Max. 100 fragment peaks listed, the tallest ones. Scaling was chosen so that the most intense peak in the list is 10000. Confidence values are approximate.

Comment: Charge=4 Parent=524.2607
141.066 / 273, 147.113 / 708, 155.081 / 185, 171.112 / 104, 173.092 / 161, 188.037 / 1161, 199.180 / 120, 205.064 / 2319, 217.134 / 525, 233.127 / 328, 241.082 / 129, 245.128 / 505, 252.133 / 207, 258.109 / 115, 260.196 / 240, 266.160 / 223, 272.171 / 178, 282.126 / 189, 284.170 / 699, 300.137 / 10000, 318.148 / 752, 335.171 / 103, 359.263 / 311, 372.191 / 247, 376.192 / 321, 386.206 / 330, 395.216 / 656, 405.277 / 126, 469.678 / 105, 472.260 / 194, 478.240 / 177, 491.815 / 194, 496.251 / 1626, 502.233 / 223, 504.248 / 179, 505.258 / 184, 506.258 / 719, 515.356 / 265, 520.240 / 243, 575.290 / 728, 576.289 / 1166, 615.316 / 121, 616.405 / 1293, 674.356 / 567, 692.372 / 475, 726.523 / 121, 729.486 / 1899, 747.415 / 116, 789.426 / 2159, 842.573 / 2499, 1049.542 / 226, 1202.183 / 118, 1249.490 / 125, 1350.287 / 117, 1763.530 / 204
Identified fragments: y1 at 147.113; y2 at 284.170; y4 at 496.251; y6 at 692.372; y7 at 789.426; y7²⁺ at 395.216; y9 at 1049.542; b5 at 520.240; y2-H2O at 266.160; y4-H2O at 478.240; y6-H2O at 674.356; y7-H2O²⁺ at 386.206; b3-H2O at 258.109; b5-H2O at 502.233; b6-H2O at 615.316; int GPP at 252.133; int PPVPD at 506.258
Interpretation: TSSPFIEEGPPYPPVPDHK
ID confidence: high
Mods: none; Molecular formula: C97H140N22O30; Calculated mass: 2093.0106 Da; Mass error: +1.5 ppm; Share of listed intensity explained: 25%; Bond coverage: 7 of 18; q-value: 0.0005; Protein: Serine/threonine-protein phosphatase Pgam5, mitochondrial (pgam-5, Q09422); Position in protein: 165-183; Organism: Caenorhabditis elegans; Neutral mass: 2093.014 Da; Stretches of unproven order: T1-F5, I6-P10, P11-Y12, P14-V15, P16-D17

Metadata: In terms of species, the sample is from Caenorhabditis elegans. Sample conditions: material: whole worm lysate, RNA bait pulldown; time: gravid adult; medium: NGM plates with E. coli HB101. The digestion used trypsin. Data were collected on Q Exactive. Fragment peaks have been charge-reduced to 1+ wherever their charge could be determined.